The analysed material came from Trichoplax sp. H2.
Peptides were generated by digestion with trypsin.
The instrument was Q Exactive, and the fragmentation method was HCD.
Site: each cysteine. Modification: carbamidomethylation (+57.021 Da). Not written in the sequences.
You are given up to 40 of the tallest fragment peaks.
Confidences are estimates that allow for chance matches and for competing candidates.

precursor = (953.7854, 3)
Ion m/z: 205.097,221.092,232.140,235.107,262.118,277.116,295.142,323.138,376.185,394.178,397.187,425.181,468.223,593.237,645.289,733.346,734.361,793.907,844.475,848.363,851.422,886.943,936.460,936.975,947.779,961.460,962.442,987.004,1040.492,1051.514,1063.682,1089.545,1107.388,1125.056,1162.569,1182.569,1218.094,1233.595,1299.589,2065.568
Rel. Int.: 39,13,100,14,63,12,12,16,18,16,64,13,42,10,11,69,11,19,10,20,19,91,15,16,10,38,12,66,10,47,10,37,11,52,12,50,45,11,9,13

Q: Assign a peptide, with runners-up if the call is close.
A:
- GFGYADFETVADAQNAIKLDGSELDGR	99%

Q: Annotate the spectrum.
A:
  232.140 y2
  733.346 y7
  848.363 y8
  961.460 y9
  1089.545 y10
  793.907 y15²⁺
  851.422 y16²⁺
  886.943 y17²⁺
  936.460 y18²⁺
  987.004 y19²⁺
  1051.514 y20²⁺
  1125.056 y21²⁺
  1182.569 y22²⁺
  1218.094 y23²⁺
  205.097 b2
  262.118 b3
  425.181 b4
  593.237 b6-H2O
  397.187 a4
  947.779 prec-H2O³⁺
  221.092 int. GY
  235.107 int. YA
  277.116 int. FE

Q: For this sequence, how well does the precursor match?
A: Error -0.5 ppm vs. calculated m/z 953.7859.

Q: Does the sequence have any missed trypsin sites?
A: 1: after K18.

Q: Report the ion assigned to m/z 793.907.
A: m/z 793.907 corresponds to y15²⁺, i.e. the last 15 residues (AQNAIKLDGSELDGR), charge 2+.

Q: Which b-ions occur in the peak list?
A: b2, b3 and b4.